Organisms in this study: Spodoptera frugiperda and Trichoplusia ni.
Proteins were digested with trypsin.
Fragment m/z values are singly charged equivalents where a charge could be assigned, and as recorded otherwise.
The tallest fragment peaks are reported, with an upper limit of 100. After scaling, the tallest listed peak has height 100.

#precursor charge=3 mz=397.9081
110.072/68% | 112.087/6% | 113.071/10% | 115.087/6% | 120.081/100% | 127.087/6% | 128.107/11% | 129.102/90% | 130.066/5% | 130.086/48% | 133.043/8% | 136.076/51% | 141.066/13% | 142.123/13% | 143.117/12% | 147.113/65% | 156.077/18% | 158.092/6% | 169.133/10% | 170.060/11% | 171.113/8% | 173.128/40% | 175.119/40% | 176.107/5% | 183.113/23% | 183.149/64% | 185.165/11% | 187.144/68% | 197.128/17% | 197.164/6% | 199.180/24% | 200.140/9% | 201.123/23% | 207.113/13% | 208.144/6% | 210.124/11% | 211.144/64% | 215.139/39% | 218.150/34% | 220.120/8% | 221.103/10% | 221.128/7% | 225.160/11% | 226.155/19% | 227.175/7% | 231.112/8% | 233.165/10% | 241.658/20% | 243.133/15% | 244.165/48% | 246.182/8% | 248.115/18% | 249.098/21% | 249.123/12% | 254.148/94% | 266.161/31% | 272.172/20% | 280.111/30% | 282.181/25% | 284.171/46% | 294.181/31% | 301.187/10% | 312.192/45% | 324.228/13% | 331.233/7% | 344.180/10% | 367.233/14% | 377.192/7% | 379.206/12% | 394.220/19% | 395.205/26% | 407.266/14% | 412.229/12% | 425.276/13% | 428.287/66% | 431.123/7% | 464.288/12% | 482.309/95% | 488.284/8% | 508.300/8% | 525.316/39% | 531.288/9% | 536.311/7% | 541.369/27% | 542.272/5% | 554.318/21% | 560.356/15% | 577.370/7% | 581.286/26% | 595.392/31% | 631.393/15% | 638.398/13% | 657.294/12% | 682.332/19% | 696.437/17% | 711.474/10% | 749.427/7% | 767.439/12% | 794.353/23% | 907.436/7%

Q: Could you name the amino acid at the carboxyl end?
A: Residue: lysine (K).

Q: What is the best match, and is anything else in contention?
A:
- PLTLEIIQHK, firm

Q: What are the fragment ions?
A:
| m/z | ion |
|---|---|
| 110.07 | immonium H |
| 129.10 | y1-H2O |
| 130.09 | y1-NH3 |
| 147.11 | y1 |
| 183.15 | a2 |
| 211.14 | b2 |
| 266.16 | y2-H2O |
| 284.17 | y2 |
| 294.18 | b3-H2O |
| 312.19 | b3 |
| 344.18 | internal TLE |
| 379.21 | internal IQH |
| 394.22 | y3-H2O |
| 395.21 | y3-NH3 |
| 407.27 | b4-H2O |
| 412.23 | y3 |
| 425.28 | b4 |
| 525.32 | y4 |
| 536.31 | b5-H2O |
| 554.32 | b5 |
| 638.40 | y5 |
| 749.43 | y6-H2O |
| 767.44 | y6 |

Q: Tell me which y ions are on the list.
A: y1, y2, y3, y4, y5 and y6.

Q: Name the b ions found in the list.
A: b2, b3, b4 and b5.

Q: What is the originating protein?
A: SFRICE_004002 (SFRICE_004002, A0A2H1V4G2, Spodoptera frugiperda), residues 267 to 276; number of other genes with the same peptide: 1.